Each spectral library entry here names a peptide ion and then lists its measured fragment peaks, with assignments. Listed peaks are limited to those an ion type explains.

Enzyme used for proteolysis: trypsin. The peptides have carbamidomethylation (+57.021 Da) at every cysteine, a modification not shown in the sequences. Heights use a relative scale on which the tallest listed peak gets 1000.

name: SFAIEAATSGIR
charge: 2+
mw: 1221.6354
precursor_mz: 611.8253
masses: [804.420,675.377,207.113,235.107,306.144,917.503,988.540,604.341,533.305,120.081,157.133,185.128,175.119,432.254,345.224,314.170,786.414,102.055,243.134]
heights: [1000,869,868,792,649,478,459,406,222,214,157,148,115,55,54,53,53,37,34]
ann: ["y8+","y7+","a2+","b2+","b3+","y9+","y10+","y6+","y5+","F immonium","int. AI-CO","int. AI","y1+","y4+","y3+","int. AIE","y8-H2O+","E immonium","int. IE"]
P(correct): 99%

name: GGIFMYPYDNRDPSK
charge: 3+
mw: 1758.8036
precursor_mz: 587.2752
masses: [546.258,1091.508,331.197,251.121,761.319,627.789,120.081,279.115,136.075,228.134,267.116,994.456,716.366,831.393,766.842,233.128,147.112,234.144,233.164,693.307,376.150,1254.569,130.086,129.102,200.139,261.123,619.279,386.176,537.254,313.186,537.749,261.159,1073.494,1074.483,347.206,295.110,375.203,646.293,497.735,185.092,602.324,539.213,216.134,115.050]
heights: [1000,960,882,578,577,490,443,441,385,364,349,281,280,242,173,169,166,146,127,124,123,121,115,113,109,100,97,90,85,80,78,76,66,56,51,51,47,47,46,29,29,26,26,21]
ann: ["y9++","y9+","y3+","int. FM-CO","int. PYDNRD","y10++","F immonium","int. FM","Y immonium","b3+","int. MY-CO","y8+","y6+","y7+","y12++","int. YP-CO","y1+","y2+","int. IF-CO","y11++","int. PYD","y10+","y1-NH3+","y1-H2O+","a3+","int. YP","y10-NH3++","int. DNR","y9-H2O++","y3-H2O+","y9-NH3++","int. IF","y9-H2O+","y9-NH3+","a4+","int. MY","b4+","int. PYDNR","y8++","int. PS","y5+","int. YPYD","y2-H2O+","b2+"]
P(correct): 99%

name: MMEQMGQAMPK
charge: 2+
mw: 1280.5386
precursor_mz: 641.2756
masses: [244.165,235.093,631.323,263.088,129.102,762.361,147.113,130.086,104.053,890.421,375.207,873.393,226.155,102.055,446.242,392.130,388.164,1150.501,389.148,101.071]
heights: [1000,971,545,468,456,441,416,346,321,248,195,176,172,161,148,140,130,129,128,120]
ann: ["y2+","a2+","y6+","b2+","y1-H2O+","y7+","y1+","y1-NH3+","M immonium","y8+","y3+","y8-NH3+","y2-H2O+","E immonium","y4+","b3+","int. MGQA","y10+","int. MEQ","Q immonium"]
P(correct): 99%

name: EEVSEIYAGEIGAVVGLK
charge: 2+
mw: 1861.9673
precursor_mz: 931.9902
masses: [1176.660,942.560,1013.597,259.092,643.412,416.286,556.223,1289.746,136.075,756.495,317.218,358.160,199.071,340.150,217.082,574.235,427.181,147.113,1505.818,330.165,241.081,129.102,515.354,298.139,669.307,231.097,586.391,316.149,885.540,187.107,243.133,201.123,169.097,215.139,687.317,445.191,229.118,130.086,659.323]
heights: [1000,710,663,553,362,346,292,290,277,276,273,235,224,215,207,197,184,183,171,166,165,160,152,140,130,121,116,111,104,92,90,87,84,83,81,79,75,74,72]
ann: ["y12+","y10+","y11+","b2+","y7+","y4+","b5-H2O+","y13+","Y immonium","y8+","y3+","b3+","int. SE-H2O","b3-H2O+","int. SE","b5+","b4-H2O+","y1+","y15+","a3+","b2-H2O+","y1-H2O+","y5+","int. EVS-H2O","b6-H2O+","a2+","y6+","int. EVS","y9+","int. VS","int. EI","int. EV-CO","int. VS-H2O","int. EI-CO","b6+","b4+","int. EV","y1-NH3+","a6+"]
P(correct): 99%

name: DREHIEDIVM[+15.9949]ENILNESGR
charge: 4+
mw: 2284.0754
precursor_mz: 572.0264
masses: [110.071,562.257,675.342,175.119,448.196,504.739,627.792,554.274,341.217,102.055,895.387,538.241,1107.544,692.315]
heights: [1000,805,767,648,583,578,529,441,306,245,242,228,221,188]
ann: ["H immonium","y5+","y6+","y1+","b7++","b8++","b10++","b9++","int. NIL","E immonium","b7+","b4+","b9+","b11++"]
P(correct): 99%